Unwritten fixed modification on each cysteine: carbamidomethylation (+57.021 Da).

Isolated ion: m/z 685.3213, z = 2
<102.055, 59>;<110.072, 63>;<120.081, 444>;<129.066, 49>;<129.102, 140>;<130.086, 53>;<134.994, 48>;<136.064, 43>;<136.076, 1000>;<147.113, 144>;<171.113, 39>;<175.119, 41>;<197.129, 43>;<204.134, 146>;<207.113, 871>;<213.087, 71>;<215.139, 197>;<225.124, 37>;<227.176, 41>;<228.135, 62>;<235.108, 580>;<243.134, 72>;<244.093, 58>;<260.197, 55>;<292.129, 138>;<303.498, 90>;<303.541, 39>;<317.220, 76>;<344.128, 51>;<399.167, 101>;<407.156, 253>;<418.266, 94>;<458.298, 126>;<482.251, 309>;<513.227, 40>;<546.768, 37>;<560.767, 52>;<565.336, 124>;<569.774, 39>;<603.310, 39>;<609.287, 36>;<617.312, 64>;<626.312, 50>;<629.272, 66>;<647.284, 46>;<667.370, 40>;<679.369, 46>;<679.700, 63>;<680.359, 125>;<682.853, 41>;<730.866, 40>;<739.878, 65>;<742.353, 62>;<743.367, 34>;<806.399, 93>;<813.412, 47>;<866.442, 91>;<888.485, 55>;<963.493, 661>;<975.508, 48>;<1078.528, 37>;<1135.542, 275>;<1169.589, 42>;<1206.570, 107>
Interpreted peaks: 147.11 -> y1 +K; 204.13 -> y2 +G; 317.22 -> y3 +I; 418.27 -> y4 +T; 565.34 -> y5 +F; 680.36 -> y6 +D; 866.44 -> y7 +W; 963.49 -> y8 +P; 482.25 -> y8++; 1078.53 -> y9 +D; 1135.54 -> y10 +G; 1206.57 -> y11 +A; 235.11 -> b2 +YA; 292.13 -> b3 +G; 407.16 -> b4 +D; 129.10 -> y1-H2O; 130.09 -> y1-NH3; 207.11 -> a2; 129.07 -> internal AG; 171.11 -> internal IG; 197.13 -> internal TI-H2O; 213.09 -> internal DP; 215.14 -> internal TI; 244.09 -> internal AGD; 399.17 -> internal DPW; 647.28 -> internal PWDFT; 120.08 -> F immonium; 136.08 -> Y immonium
Match: YAGDPWDFTIGK
ID confidence: 90%
Mods: none; Precursor error: -5.1 ppm; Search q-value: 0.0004; Source protein: Iron-containing alcohol dehydrogenase (KB449_03530, A0ABT6TAZ6); Location: 113-124; Residues the ladder does not order: none

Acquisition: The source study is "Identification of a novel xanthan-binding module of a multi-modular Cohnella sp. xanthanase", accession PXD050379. The sample was taken from Cohnella sp. Sample details: strain: 56 VKM B-36720; genome: JAZDQE000000000; material: culture supernatant (secretome); extract: in-gel tryptic digest. The protein sample was treated with trypsin for digestion. Note that the data were acquired on Q Exactive HF with HCD fragmentation.